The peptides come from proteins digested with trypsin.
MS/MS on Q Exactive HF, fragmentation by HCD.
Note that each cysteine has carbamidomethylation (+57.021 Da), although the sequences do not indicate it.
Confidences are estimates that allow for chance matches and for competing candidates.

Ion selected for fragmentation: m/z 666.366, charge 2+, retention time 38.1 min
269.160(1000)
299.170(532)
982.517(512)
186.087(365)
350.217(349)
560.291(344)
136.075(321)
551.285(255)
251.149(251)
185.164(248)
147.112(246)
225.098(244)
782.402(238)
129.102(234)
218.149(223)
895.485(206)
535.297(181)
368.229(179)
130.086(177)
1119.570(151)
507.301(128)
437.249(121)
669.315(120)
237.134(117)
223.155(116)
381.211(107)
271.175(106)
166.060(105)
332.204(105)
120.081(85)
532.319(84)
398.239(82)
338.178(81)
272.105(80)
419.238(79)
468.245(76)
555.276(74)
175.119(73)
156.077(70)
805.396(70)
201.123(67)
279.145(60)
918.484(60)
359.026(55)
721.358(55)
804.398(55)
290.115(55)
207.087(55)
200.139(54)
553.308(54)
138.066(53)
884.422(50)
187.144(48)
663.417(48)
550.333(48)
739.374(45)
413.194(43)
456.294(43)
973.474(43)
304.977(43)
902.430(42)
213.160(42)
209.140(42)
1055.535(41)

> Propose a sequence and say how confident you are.
VIHSILNSSYAK
Assignment confidence: very high, 99%
Alternative assignments: none found

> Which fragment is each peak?
147.112: y1
218.149: y2
381.211: y3
468.245: y4
555.276: y5
669.315: y6
782.402: y7
895.485: y8
982.517: y9
1119.570: y10
560.291: y10^2+
213.160: b2
350.217: b3
437.249: b4
550.333: b5
663.417: b6
129.102: y1-H2O
130.086: y1-NH3
200.139: y2-H2O
201.123: y2-NH3
551.285: y10-H2O^2+
332.204: b3-H2O
419.238: b4-H2O
532.319: b5-H2O
185.164: a2
207.087: HS-H2O internal
223.155: IH-CO internal
225.098: HS internal
251.149: IH internal
338.178: IHS internal
136.075: imm(Y)

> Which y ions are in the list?
y1, y2, y3, y4, y5, y6, y7, y8, y9 and y10.

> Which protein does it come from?
Tubulin gamma-1 chain (Tubg1, P83887), residues 73 to 84 (shared; other genes: 1).

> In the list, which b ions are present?
b2, b3, b4, b5 and b6.

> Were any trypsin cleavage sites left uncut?
None were missed.